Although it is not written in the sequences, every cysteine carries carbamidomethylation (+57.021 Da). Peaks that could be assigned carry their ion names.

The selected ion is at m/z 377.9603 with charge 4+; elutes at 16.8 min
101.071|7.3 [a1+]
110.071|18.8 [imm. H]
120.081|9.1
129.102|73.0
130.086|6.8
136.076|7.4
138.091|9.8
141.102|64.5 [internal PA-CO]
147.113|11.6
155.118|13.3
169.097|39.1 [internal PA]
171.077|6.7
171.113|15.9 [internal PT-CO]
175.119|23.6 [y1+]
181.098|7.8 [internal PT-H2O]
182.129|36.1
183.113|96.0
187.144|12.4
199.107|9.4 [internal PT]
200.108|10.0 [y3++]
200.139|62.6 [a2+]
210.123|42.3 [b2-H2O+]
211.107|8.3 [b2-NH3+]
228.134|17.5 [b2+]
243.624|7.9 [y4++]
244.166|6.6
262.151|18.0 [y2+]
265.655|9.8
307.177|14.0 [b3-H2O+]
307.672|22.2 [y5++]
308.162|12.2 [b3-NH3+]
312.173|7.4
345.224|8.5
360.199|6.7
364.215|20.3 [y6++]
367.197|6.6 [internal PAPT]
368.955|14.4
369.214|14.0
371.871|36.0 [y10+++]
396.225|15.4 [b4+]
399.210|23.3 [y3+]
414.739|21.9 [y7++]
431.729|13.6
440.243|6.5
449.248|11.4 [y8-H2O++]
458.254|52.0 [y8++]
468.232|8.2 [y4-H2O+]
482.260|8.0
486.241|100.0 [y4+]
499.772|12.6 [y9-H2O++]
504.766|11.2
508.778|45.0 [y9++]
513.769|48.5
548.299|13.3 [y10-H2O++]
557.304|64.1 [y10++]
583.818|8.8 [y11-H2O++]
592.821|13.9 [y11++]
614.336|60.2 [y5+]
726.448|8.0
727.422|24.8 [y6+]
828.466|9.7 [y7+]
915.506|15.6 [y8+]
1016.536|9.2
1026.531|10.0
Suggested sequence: QVPAPTSTLKSHSR
Est. probability: 99%
Modifications: none
Chemical formula: C64H109N21O21
Monoisotopic mass: 1507.8107 Da
Error: +0.9 ppm

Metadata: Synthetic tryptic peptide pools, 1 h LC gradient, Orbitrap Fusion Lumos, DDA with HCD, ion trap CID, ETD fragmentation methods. Frag. method: HCD. The peptides are synthetic standards.